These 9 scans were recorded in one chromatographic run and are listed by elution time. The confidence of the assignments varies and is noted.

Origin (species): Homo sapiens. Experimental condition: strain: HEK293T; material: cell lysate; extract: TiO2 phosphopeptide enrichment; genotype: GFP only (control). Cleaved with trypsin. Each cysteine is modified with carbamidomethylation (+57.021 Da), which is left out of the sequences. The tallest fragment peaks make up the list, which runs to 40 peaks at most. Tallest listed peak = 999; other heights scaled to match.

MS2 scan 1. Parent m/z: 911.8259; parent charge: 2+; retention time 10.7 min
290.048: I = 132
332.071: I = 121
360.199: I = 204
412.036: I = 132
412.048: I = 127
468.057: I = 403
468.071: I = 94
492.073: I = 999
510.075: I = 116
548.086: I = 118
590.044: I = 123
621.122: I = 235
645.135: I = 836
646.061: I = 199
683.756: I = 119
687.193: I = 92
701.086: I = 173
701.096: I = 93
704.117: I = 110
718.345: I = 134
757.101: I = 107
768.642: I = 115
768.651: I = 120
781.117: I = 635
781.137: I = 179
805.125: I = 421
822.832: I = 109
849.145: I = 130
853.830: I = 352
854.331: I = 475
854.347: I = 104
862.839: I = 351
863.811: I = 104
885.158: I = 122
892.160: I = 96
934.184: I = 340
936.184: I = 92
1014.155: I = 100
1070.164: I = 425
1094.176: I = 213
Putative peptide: GGASSS(+79.97)CCEEEQTQGR
Estimated probability: 0.30
Not ruled out: GGASS(+79.97)SCCEEEQTQGR - 0.15; GGAS(+79.97)SSCCEEEQTQGR - 0.05; GGASSSCCEEEQT(+79.97)QGR - 0.05
Assigned peaks for the first candidate:
360.199	y(3)
718.345	y(6)
687.193	b(7)
862.839	precursor-H3PO4++

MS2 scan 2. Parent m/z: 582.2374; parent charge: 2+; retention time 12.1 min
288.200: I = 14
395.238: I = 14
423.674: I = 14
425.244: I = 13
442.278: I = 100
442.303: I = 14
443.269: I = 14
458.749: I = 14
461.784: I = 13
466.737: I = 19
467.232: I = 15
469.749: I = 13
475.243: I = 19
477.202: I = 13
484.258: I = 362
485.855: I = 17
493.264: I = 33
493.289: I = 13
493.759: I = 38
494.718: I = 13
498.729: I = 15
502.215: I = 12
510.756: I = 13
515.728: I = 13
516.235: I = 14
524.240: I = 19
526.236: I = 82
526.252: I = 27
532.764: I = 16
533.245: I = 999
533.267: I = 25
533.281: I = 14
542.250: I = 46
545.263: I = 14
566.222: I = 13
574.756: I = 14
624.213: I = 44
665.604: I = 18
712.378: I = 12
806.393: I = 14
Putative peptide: S(+79.97)RSGSS(+79.97)PGLR
Estimated probability: 0.50
Not ruled out: SRS(+79.97)GSS(+79.97)PGLR - 0.10; S(+79.97)RSGS(+79.97)SPGLR - 0.10; SRSGS(+79.97)S(+79.97)PGLR - 0.05
Assigned peaks for the first candidate:
288.200	y(2)
442.278	y(4)
498.729	y(9)++
425.244	y(4)-NH3
624.213	b(6)-H3PO4
533.245	precursor-H3PO4++

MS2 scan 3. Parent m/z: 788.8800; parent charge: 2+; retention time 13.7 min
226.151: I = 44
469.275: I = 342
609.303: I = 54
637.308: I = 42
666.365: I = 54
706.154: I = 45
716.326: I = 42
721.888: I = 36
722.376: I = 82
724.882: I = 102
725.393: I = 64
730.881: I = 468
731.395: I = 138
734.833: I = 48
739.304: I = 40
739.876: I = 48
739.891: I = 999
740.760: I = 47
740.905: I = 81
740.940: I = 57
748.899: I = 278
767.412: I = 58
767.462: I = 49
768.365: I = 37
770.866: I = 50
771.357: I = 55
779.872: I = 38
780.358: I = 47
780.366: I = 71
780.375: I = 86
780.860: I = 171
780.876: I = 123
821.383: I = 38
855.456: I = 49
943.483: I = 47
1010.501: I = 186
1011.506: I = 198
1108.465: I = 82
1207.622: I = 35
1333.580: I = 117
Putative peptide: RALPNNTSSS(+79.97)PQPK
Estimated probability: 0.50
Not ruled out: RALPNNTS(+79.97)SSPQPK - 0.25; RALPNNTSS(+79.97)SPQPK - 0.10
Assigned peaks for the first candidate:
469.275	y(4)
666.365	b(6)
767.412	b(7)
1108.465	b(10)
1333.580	b(12)
1010.501	b(10)-H3PO4
739.891	precursor-H3PO4++
779.872	precursor-H2O++
780.366	precursor-NH3++
1011.506	b(10)-H3PO4 iso1

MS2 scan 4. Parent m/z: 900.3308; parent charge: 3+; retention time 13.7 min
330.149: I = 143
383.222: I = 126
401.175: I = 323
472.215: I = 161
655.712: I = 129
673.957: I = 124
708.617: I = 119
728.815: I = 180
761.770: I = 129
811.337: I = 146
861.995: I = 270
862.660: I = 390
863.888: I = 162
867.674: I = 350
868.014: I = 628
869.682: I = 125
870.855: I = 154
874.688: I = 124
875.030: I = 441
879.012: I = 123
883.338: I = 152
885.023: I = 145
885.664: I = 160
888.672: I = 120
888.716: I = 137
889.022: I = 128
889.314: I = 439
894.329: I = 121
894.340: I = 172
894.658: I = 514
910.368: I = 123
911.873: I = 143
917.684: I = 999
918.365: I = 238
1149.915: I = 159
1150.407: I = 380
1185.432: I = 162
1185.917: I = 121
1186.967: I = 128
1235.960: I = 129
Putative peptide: NNTAAETEDDES(+79.97)DGEDRGGGTS(+79.97)GVR
Estimated probability: 0.15
Not ruled out: NNTAAET(+79.97)EDDESDGEDRGGGTS(+79.97)GVR - 0.15; NNTAAET(+79.97)EDDES(+79.97)DGEDRGGGTSGVR - 0.05; NNTAAETEDDES(+79.97)DGEDRGGGT(+79.97)SGVR - 0.05
Assigned peaks for the first candidate:
1149.915	y(21)++
1185.432	y(22)++
1235.960	y(23)++
330.149	b(3)
401.175	b(4)
472.215	b(5)
1186.967	y(23)-H3PO4++
867.674	precursor-H3PO4+++
894.329	precursor-H2O+++
894.658	precursor-NH3+++
868.014	precursor-H3PO4+++ iso1
1150.407	y(21)++ iso1

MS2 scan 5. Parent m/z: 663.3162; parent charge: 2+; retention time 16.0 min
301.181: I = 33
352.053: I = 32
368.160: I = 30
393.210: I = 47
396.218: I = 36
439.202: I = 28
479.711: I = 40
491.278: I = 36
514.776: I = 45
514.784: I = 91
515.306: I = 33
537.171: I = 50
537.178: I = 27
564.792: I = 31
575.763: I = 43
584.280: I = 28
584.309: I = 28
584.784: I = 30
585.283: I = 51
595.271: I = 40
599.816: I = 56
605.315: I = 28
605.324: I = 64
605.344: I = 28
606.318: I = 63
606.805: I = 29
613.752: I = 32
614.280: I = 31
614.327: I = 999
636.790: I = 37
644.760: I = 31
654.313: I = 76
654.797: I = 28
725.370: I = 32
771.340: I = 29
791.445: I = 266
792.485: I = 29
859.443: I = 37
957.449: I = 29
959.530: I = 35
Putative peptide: TGPLSTSS(+79.97)PSRR
Estimated probability: 0.50
Not ruled out: TGPLSTSSPS(+79.97)RR - 0.20; TGPLSTS(+79.97)SPSRR - 0.10; TGPLS(+79.97)TSSPSRR - 0.05
Assigned peaks for the first candidate:
515.306	y(4)
584.280	y(10)++
859.443	y(8)-H3PO4
575.763	y(10)-NH3++
614.327	precursor-H3PO4++
654.313	precursor-H2O++
654.797	precursor-NH3++
584.784	y(10)++ iso1

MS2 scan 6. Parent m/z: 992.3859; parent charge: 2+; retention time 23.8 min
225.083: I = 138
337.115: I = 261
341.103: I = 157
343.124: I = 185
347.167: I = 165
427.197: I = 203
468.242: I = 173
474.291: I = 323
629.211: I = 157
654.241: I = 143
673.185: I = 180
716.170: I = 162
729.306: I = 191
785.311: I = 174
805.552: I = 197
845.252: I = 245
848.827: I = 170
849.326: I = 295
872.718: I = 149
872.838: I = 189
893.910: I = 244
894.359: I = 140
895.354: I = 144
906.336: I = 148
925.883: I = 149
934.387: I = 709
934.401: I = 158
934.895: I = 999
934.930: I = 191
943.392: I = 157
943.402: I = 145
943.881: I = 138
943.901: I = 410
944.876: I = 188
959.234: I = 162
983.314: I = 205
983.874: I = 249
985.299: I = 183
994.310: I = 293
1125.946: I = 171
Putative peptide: TADSSSS(+79.97)EDEEEYVVEK
Estimated probability: 0.20
Not ruled out: TADSS(+79.97)SSEDEEEYVVEK - 0.15; TADSSS(+79.97)SEDEEEYVVEK - 0.15; TADS(+79.97)SSSEDEEEYVVEK - 0.15
Assigned peaks for the first candidate:
474.291	y(4)
848.827	y(14)++
906.336	y(15)++
845.252	b(8)
943.392	precursor-H3PO4++
983.874	precursor-NH3++
849.326	y(14)++ iso1

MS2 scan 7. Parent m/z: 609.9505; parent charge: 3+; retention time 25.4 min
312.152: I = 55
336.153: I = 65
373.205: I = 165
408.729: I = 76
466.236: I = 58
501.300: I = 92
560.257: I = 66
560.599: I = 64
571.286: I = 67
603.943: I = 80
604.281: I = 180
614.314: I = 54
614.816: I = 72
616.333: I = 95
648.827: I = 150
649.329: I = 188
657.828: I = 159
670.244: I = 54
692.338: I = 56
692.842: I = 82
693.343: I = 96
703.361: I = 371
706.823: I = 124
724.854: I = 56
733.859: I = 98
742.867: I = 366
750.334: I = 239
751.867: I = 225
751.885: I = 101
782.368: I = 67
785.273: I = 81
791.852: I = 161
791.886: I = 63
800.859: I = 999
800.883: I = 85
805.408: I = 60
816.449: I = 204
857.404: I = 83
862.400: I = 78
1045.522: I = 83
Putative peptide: NLTSSS(+79.97)LNDISDKPEK
Estimated probability: 0.90
Not ruled out: NLTSS(+79.97)SLNDISDKPEK - 0.10
Formula: C72H123N20O33P
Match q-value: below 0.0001
Assigned peaks for the first candidate:
373.205	y(3)
501.300	y(4)
616.333	y(5)
703.361	y(6)
816.449	y(7)
408.729	y(7)++
466.236	y(8)++
1045.522	y(9)
706.823	y(12)++
750.334	y(13)++
800.859	y(14)++
857.404	y(15)++
670.244	b(6)
571.286	y(10)-NH3++
614.314	y(11)-H3PO4++
657.828	y(12)-H3PO4++
751.867	y(14)-H3PO4++
791.852	y(14)-H2O++
312.152	b(3)-NH3
603.943	precursor-H2O+++
604.281	precursor-NH3+++
614.816	y(11)-H3PO4++ iso1

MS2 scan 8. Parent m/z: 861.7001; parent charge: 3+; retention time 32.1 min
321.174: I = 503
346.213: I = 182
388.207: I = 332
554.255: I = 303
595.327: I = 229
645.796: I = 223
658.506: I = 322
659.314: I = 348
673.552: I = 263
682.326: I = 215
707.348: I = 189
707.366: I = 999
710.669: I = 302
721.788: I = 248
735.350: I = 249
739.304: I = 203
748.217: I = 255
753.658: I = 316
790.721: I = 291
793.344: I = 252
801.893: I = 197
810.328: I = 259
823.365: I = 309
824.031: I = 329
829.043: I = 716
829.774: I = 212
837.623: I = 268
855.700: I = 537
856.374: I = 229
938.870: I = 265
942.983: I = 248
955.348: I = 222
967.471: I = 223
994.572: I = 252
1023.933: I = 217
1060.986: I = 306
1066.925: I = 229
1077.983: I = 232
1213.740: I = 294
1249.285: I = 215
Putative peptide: RHQDGLPYIDDS(+79.97)PSSS(+79.97)PHLSSK
Estimated probability: 0.30
Not ruled out: RHQDGLPYIDDS(+79.97)PSSSPHLSS(+79.97)K - 0.05; RHQDGLPYIDDS(+79.97)PSSSPHLS(+79.97)SK - 0.05
Assigned peaks for the first candidate:
321.174	y(3)
938.870	y(16)++
1023.933	y(18)++
707.366	b(6)
967.471	b(8)
739.304	b(12)++
1066.925	b(18)-NH3++
829.043	precursor-H3PO4+++
855.700	precursor-H2O+++

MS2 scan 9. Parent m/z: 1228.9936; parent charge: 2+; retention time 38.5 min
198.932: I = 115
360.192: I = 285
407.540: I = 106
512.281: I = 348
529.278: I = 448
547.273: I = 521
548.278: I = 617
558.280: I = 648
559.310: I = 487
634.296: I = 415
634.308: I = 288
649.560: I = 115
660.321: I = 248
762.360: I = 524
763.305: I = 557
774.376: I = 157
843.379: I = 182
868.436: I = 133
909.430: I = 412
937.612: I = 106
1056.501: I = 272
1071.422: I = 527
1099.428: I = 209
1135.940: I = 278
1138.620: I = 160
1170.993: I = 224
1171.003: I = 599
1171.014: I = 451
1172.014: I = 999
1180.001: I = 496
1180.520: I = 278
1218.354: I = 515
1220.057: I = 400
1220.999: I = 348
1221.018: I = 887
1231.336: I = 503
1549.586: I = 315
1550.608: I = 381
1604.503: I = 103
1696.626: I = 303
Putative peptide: SVELEES(+79.97)STDEDFFQSSTDPK
Estimated probability: 0.40
Not ruled out: SVELEESS(+79.97)TDEDFFQSSTDPK - 0.30; SVELEESST(+79.97)DEDFFQSSTDPK - 0.15
Assigned peaks for the first candidate:
547.273	y(5)
634.308	y(6)
762.360	y(7)
909.430	y(8)
1056.501	y(9)
1071.422	y(18)++
1135.940	y(19)++
558.280	b(5)
843.379	b(8)-H3PO4
1180.001	precursor-H3PO4++